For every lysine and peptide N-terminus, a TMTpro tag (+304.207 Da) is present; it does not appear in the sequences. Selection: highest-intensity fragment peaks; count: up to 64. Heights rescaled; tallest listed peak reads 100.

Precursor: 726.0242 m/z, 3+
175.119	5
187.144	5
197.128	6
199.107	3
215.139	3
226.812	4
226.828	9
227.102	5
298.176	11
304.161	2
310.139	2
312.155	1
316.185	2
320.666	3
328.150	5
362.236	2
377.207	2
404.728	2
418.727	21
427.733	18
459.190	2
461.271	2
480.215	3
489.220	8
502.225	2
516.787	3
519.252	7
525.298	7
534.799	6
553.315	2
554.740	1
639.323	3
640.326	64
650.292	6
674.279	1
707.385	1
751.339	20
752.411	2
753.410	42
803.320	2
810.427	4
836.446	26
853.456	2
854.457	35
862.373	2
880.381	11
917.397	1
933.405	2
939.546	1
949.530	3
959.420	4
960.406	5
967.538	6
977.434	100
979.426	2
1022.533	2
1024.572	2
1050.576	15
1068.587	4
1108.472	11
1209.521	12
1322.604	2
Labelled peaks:
y1 175.119
y2 304.161
y4 519.252
y5 650.292
y6 751.339
y7 880.381
y8 977.434
y8²⁺ 489.220
y9 1108.472
y9²⁺ 554.740
y10 1209.521
y11 1322.604
b1 362.236
b2 525.298
b3 640.326
b4 753.410
b5 854.457
b6 967.538
b7 1068.587
y4-NH3 502.225
y7-H2O 862.373
y8-H2O 959.420
y8-NH3 960.406
y8-H2O²⁺ 480.215
b5-H2O 836.446
b6-H2O 949.530
b7-H2O 1050.576
a6 939.546
internal IT-CO 187.144
internal IT-H2O 197.128
internal PE-CO 199.107
internal IT 215.139
internal PE 227.102
internal TLT-H2O 298.176
internal PET-H2O 310.139
internal TLT 316.185
internal PET 328.150
internal TMPE 459.190
internal PETMSQ 674.279
Call: GYDITLTMPETMSQER
Reliability: 99%
Molecular formula: C86[13C]7H151N21[15N]2O32S2; Precursor mass error: -0.2 ppm; Source protein: cysteine synthase (Bd1710, Q6MMC6); Location: 87-102; Taxon: Bdellovibrio bacteriovorus; Precursor neutral mass: 2175.051 Da

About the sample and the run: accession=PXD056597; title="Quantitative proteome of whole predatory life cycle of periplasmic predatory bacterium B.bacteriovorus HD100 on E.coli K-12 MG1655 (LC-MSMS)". Origin (species): Bdellovibrio bacteriovorus HD100. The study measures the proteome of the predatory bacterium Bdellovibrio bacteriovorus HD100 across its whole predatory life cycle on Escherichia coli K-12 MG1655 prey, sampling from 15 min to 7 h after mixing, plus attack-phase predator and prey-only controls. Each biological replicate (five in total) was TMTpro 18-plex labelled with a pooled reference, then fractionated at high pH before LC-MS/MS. Sample details: strain: HD100 and K-12 MG1655; material: cell pellet; genotype: wild type; medium: Ca/HEPES buffer. Digest: trypsin. The experiment used Orbitrap Fusion Lumos as its mass spectrometer.